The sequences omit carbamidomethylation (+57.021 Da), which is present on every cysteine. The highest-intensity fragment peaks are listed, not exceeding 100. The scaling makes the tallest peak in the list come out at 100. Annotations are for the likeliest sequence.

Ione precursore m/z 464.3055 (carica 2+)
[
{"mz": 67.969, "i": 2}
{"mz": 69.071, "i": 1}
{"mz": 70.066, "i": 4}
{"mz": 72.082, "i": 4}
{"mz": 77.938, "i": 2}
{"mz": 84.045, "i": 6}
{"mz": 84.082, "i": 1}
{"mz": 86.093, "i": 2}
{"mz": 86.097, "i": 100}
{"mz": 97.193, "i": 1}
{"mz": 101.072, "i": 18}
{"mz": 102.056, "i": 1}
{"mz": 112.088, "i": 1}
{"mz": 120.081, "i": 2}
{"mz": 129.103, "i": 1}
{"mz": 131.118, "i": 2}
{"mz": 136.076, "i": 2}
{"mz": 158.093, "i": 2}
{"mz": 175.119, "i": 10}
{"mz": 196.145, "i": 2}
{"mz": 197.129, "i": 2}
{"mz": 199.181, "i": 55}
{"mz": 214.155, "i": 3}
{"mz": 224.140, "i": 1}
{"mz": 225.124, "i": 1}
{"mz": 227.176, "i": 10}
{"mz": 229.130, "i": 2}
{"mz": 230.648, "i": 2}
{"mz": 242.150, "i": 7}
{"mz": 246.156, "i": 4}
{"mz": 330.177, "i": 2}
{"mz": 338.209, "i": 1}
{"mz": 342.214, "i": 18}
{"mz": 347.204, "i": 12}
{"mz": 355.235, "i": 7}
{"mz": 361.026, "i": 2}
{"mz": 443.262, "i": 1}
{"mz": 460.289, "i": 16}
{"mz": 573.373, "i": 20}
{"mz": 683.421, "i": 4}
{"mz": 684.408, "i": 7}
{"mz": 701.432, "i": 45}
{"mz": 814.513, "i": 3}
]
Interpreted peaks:
m/z 460.289: y4
m/z 230.648: y4^2
m/z 573.373: y5 +L
m/z 701.432: y6 +Q
m/z 814.513: y7 +L
m/z 227.176: b2 +IL
m/z 355.235: b3 +Q
m/z 129.103: y1-18
m/z 443.262: y4-17
m/z 684.408: y6-17
m/z 338.209: b3-17
m/z 199.181: a2
m/z 214.155: internal-LQ-28
m/z 242.150: internal-LQ
m/z 84.045: immonium Q-17
m/z 84.082: immonium K-17
m/z 86.097: immonium L/I
m/z 101.072: immonium Q
Candidate: ILQLKQGK [firm, 98%]
Monoisotopic mass: 926.5913 Da
Precursor mass error: +5.5 ppm
Backbone bonds with an ion: 4 of 7
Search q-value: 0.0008
Protein match: Nuclear pore membrane glycoprotein 210 (HERILL_LOCUS1373, A0A7R8UCA6)
Position in protein: 258-265
Residues whose order the peaks leave open: K5-K8

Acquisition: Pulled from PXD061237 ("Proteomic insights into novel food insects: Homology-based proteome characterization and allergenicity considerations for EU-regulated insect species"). Experimental condition: material: dried whole insect powder. The peptides result from digestion with trypsin. MS/MS acquired on Q Exactive HF.